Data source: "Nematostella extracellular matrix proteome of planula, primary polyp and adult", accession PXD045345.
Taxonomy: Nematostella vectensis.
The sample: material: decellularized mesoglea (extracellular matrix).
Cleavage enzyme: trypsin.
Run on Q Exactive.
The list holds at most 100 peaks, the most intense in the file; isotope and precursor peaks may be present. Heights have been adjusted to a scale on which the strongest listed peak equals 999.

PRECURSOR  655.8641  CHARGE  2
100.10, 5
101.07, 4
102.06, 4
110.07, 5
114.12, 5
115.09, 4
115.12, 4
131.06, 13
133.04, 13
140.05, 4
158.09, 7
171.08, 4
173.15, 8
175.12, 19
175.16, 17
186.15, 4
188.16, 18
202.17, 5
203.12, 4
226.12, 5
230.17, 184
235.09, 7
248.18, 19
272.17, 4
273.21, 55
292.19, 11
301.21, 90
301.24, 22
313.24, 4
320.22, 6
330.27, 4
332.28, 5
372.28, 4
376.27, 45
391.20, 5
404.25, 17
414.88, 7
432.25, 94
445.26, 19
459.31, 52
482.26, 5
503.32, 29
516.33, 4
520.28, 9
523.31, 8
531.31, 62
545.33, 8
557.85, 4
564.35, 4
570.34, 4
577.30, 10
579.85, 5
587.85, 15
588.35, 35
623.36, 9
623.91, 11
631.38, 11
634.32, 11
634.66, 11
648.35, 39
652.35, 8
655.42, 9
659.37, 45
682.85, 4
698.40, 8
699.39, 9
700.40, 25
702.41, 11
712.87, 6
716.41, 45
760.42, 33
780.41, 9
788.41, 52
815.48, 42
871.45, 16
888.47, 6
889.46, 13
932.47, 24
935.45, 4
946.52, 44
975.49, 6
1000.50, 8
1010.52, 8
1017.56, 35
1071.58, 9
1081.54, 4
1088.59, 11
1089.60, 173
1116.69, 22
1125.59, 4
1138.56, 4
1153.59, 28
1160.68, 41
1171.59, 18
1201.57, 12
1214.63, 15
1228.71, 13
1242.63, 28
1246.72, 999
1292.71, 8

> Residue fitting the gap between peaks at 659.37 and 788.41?
Observed difference: 129.04. Matching residue: glutamate (E). Residue mass: 129.04.

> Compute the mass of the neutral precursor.
It comes to 1309.714 Da, via (m/z − 1.00728) × 2.

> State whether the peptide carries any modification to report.
Yes - a TMT 6/10/11-plex tag on the N-terminus, oxidation on M6 and a TMT 6/10/11-plex tag on K7.

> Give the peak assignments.
101.07: imm. Q
102.06: imm. E
230.17: intact tag
273.21: a1
301.21: b1
376.27: y1
404.25: a2
432.25: b2
459.31: y2-CH4SO
503.32: a3
523.31: y2
531.31: b3
588.35: y3-CH4SO
631.38: a4
652.35: y3
659.37: b4
716.41: y4-CH4SO
760.42: a5
780.41: y4
788.41: b5
815.48: y5-CH4SO
871.45: b6-CH4SO
935.45: b6
946.52: y6-CH4SO
1010.52: y6

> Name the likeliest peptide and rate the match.
[TMT6plex]-AMVQEM[Oxidation]K[TMT6plex] 0.99

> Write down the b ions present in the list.
b1, b2, b3, b4, b5 and b6.

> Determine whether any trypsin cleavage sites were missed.
It has none.